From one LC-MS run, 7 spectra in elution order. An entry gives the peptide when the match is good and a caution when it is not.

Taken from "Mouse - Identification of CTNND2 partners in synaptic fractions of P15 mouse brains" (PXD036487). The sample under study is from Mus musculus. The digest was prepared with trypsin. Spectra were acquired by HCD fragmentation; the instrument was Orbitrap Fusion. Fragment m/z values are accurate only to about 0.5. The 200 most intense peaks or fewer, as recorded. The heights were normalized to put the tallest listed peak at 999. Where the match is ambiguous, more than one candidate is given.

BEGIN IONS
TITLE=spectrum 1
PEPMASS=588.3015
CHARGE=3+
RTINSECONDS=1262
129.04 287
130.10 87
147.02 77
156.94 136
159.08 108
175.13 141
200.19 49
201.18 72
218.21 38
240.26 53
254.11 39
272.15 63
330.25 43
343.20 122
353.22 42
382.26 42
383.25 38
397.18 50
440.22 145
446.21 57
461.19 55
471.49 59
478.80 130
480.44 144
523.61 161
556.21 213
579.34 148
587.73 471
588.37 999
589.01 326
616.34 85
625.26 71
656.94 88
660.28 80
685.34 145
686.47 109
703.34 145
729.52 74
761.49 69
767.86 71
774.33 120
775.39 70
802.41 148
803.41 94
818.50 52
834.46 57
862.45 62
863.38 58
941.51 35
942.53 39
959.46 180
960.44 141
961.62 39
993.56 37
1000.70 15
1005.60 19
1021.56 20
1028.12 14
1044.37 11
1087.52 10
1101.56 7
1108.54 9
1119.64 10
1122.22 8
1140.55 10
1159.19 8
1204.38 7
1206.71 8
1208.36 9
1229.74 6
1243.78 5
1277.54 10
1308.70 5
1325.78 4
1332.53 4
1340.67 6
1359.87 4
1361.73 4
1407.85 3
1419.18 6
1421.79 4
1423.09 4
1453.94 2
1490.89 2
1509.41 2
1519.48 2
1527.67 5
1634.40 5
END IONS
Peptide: RSDSAVSVPTTQANATR isolated at M+2
Probability: 99%
Close rivals: none in contention
Formula: C70H121N25O28 | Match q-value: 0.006
Peaks accounted for: y1 = 175.13 | y4 = 461.19 | y6 = 660.28 | y7 = 761.49 | y8 = 862.45 | y9 = 959.46 | y9++ = 480.44 | b4 = 446.21 | b6 = 616.34 | b7 = 703.34 | b8 = 802.41 | b10 = 1000.70 | b11 = 1101.56 | b12 = 1229.74 | y3-NH3 = 330.25 | y9-H2O = 941.51 | y9-H2O++ = 471.49 | b7-H2O = 685.34 | a1 = 129.04 | b8 isotope = 803.41 | y9 isotope = 960.44

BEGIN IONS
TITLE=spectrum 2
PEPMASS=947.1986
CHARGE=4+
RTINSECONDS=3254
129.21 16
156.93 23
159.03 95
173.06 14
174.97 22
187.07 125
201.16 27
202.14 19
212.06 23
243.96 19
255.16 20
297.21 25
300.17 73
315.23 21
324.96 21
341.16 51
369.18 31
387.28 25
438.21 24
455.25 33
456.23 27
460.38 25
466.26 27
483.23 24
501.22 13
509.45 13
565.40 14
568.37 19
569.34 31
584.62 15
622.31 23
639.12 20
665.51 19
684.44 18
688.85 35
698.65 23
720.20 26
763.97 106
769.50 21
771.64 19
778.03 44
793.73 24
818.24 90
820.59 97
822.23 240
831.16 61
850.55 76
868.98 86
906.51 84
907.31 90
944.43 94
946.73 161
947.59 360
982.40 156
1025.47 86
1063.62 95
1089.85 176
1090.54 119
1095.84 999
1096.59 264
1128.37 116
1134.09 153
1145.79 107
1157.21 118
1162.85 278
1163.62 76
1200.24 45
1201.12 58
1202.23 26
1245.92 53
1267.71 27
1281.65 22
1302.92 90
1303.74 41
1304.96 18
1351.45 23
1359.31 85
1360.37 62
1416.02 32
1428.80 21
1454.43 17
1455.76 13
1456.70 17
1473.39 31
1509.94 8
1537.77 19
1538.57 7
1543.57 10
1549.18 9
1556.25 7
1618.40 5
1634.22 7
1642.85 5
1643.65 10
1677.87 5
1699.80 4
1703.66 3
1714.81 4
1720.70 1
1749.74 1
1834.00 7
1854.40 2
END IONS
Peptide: SVISNPNENLINSNPVHNSDSANTEQAYLSDRER isolated at M+1
Probability: 55%
Close rivals: SVISNPNENLINSNPVHN(+0.98)SDSANTEQAYLSDRER [10%]; SVISNPNENLINSNPVHNSDSAN(+0.98)TEQAYLSDRER [5%]; SVISNPNENLINSN(+0.98)PVHNSDSANTEQAYLSDRER [5%]
Peaks accounted for, assuming the first: y1 = 174.97 | y3 = 460.38 | y9++ = 569.34 | y14++ = 820.59 | y18+++ = 698.65 | y19++ = 1096.59 | y20+++ = 763.97 | y22++ = 1245.92 | y23++ = 1302.92 | y23+++ = 868.98 | y24++ = 1359.31 | y25+++ = 944.43 | y26+++ = 982.40 | y27+++ = 1025.47 | y28+++ = 1063.62 | y29+++ = 1095.84 | y31+++ = 1162.85 | b2 = 187.07 | b3 = 300.17 | b4 = 387.28 | b4-H2O = 369.18 | b5-H2O = 483.23 | a2 = 159.03 | a12 = 1267.71 | b17-H2O++ or y24+++ = 906.51 | y29-H2O+++ or y29-NH3+++ = 1089.85

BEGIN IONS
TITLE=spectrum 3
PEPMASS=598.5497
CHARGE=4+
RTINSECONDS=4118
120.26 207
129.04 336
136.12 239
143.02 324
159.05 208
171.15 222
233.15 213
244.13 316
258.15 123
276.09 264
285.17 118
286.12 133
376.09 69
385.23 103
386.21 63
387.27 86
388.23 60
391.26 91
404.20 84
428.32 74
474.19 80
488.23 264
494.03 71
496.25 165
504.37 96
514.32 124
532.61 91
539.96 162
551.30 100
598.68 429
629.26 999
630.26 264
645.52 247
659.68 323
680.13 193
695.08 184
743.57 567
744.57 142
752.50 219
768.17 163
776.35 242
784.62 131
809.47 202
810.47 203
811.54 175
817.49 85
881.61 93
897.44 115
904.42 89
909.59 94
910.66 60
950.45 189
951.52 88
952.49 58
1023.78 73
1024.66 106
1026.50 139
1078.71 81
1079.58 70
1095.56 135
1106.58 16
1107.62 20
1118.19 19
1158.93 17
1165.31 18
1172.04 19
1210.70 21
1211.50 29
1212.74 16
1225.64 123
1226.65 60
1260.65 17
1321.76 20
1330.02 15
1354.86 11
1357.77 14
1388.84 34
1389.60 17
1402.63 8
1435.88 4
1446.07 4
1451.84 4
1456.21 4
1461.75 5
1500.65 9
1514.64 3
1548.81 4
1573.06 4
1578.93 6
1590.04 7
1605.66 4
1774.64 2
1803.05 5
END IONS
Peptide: REVEDFQPYFKGEIFLDEK isolated at M+2
Probability: 99%
Close rivals: none in contention
Formula: C111H161N25O34 | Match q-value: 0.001
Peaks accounted for: y2 = 276.09 | y3 = 391.26 | y4 = 504.37 | y8 = 950.45 | y9 = 1078.71 | y9++ = 539.96 | y10 = 1225.64 | y11 = 1388.84 | y11++ = 695.08 | y12++ = 743.57 | b2 = 286.12 | b3 = 385.23 | b4 = 514.32 | b5 = 629.26 | b6 = 776.35 | b7 = 904.42 | a1 or y1-H2O = 129.04 | a2 or y2-H2O = 258.15 | b4-H2O or y12+++ = 496.25 | Imm-F = 120.26 | Imm-Y = 136.12 | b5 isotope = 630.26 | y8 isotope = 951.52 | y9 isotope = 1079.58 | y10 isotope = 1226.65

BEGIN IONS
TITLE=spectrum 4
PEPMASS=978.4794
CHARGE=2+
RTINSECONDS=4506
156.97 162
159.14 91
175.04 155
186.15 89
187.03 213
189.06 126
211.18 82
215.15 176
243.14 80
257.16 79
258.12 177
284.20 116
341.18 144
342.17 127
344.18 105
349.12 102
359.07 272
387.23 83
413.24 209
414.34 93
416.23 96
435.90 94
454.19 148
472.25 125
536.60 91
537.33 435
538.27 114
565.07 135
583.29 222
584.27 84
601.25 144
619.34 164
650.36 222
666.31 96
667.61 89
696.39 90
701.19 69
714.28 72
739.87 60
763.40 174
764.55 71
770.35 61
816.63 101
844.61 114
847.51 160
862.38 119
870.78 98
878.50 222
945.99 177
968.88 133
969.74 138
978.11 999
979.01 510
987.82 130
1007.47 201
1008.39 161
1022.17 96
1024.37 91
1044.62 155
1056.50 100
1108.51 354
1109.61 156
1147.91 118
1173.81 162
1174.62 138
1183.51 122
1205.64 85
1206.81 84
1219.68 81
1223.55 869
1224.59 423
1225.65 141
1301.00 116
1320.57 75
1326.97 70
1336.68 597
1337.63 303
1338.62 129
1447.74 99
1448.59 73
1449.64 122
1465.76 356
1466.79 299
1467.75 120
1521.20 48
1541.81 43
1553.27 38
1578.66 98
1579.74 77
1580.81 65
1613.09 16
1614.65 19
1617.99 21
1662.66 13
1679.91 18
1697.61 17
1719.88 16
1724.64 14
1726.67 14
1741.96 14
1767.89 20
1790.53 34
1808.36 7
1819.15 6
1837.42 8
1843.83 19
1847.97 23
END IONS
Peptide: TSSTLEIDTEDLISTSSR isolated at M+1
Probability: 99%
Close rivals: none in contention
Formula: C79H135N21O36 | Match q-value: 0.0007
Peaks accounted for: y1 = 175.04 | y3 = 349.12 | y5 = 537.33 | y6 = 650.36 | y7 = 763.40 | y8 = 878.50 | y9 = 1007.47 | y10 = 1108.51 | y11 = 1223.55 | y12 = 1336.68 | y13 = 1465.76 | y14 = 1578.66 | y15 = 1679.91 | b2 = 189.06 | b6 = 619.34 | b8 = 847.51 | y13-H2O = 1447.74 | b3-H2O = 258.12 | b4-H2O = 359.07 | b5-H2O = 472.25 | b6-H2O = 601.25 | b7-H2O = 714.28 | p-H2O++ = 968.88 | y5 isotope = 538.27 | y7 isotope = 764.55 | y9 isotope = 1008.39 | y10 isotope = 1109.61 | y11 isotope = 1224.59 | y12 isotope = 1337.63 | y13-H2O isotope = 1448.59 | y13 isotope = 1466.79 | y14 isotope = 1579.74

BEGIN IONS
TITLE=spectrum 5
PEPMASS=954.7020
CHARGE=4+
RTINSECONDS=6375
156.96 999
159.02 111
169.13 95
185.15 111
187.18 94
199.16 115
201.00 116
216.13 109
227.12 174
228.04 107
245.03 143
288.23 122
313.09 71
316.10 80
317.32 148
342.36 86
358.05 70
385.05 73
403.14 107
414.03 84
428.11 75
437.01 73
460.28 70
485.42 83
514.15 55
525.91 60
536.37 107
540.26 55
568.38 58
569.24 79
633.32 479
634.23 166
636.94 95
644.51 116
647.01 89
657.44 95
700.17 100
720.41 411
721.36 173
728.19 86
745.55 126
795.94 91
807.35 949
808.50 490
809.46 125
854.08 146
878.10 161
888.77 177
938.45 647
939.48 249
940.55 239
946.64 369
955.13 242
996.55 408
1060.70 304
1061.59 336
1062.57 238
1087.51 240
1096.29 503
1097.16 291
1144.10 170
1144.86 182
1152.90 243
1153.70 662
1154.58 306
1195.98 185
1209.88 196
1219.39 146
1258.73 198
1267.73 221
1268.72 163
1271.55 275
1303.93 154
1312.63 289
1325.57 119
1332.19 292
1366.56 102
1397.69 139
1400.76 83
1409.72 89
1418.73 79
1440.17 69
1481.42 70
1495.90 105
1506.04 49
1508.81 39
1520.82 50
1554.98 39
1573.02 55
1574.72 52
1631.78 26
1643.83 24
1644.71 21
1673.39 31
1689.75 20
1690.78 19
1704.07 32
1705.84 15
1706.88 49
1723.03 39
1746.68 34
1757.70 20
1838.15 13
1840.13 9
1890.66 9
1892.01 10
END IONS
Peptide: unassigned

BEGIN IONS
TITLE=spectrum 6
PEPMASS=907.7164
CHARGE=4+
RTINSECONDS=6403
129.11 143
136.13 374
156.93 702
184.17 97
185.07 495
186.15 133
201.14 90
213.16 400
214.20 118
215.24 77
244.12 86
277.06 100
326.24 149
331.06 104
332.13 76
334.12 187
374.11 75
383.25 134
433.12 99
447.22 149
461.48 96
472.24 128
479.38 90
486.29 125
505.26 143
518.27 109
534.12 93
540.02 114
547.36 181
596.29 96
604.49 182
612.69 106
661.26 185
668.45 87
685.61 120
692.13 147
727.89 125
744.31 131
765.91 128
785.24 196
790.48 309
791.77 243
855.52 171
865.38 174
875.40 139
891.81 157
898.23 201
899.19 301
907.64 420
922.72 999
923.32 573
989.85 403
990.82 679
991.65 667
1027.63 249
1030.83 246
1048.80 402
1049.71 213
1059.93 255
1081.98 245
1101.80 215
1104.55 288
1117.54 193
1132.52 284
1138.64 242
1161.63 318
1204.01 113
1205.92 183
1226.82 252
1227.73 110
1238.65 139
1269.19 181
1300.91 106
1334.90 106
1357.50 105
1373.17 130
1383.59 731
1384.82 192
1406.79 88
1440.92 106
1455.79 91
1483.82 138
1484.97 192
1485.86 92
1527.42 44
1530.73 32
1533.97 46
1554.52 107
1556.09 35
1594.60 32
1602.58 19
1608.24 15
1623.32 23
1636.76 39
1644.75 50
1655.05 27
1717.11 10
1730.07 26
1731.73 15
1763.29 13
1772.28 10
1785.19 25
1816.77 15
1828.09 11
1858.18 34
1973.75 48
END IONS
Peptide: LVLGYLSDPSEDLQDPVSDKFFKEIWVSTAAR isolated at M+2
Probability: 99%
Close rivals: none in contention
Formula: C166H253N39O52 | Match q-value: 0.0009
Peaks accounted for: y5 = 505.26 | y6 = 604.49 | y7 = 790.48 | y12++ = 727.89 | y15 = 1785.19 | y17++ = 990.82 | y17+++ = 661.26 | y18++ = 1048.80 | y21++ = 1226.82 | y23++ = 1334.90 | y24++ = 1383.59 | y24+++ = 922.72 | y25++ = 1440.92 | y26+++ = 989.85 | y28+++ = 1081.98 | y30+++ = 1138.64 | b2 = 213.16 | b3 = 326.24 | b4 = 383.25 | b14 = 1530.73 | y1-H2O = 156.93 | a2 = 185.07 | b10-H2O or y27+++ = 1027.63 | Imm-Y = 136.13

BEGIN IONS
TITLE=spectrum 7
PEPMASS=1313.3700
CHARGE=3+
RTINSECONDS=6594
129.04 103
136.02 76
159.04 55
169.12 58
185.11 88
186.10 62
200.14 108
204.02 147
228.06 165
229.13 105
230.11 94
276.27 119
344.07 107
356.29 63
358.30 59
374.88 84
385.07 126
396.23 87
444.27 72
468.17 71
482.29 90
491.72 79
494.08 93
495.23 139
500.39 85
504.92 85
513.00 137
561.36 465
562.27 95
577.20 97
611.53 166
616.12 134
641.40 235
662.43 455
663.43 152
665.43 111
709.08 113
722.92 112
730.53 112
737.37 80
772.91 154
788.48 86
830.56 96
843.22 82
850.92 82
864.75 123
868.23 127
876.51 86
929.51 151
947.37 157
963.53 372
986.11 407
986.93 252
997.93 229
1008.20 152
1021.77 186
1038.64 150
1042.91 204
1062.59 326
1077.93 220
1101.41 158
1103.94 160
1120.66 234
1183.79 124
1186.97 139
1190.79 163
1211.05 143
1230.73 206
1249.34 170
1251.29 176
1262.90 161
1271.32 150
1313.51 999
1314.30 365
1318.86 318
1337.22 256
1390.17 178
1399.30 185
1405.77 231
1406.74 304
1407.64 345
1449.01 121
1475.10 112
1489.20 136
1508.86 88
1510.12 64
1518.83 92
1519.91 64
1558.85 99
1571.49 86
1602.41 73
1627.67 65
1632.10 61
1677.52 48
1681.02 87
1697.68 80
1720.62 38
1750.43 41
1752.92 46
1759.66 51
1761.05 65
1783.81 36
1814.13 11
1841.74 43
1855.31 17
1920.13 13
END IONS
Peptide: NEPVDRPPVLLIANSQNILATYLSGAQVSTITPTSTR isolated at M+1
Probability: 85%
Close rivals: none in contention
Formula: C172H286N48O57
Peaks accounted for: y2 = 276.27 | y5 = 561.36 | y6 = 662.43 | y8 = 876.51 | y9 = 963.53 | y9++ = 482.29 | y10 = 1062.59 | y11 = 1190.79 | y13 = 1318.86 | y14 = 1405.77 | y15 = 1518.83 | b6++ = 356.29 | b11 = 1230.73 | b11++ = 616.12 | b17++ = 929.51 | b18++ = 986.11 | b19++ = 1042.91 | b20++ = 1077.93 | Imm-Y = 136.02 | y5 isotope = 562.27 | y6 isotope = 663.43 | y15 isotope = 1519.91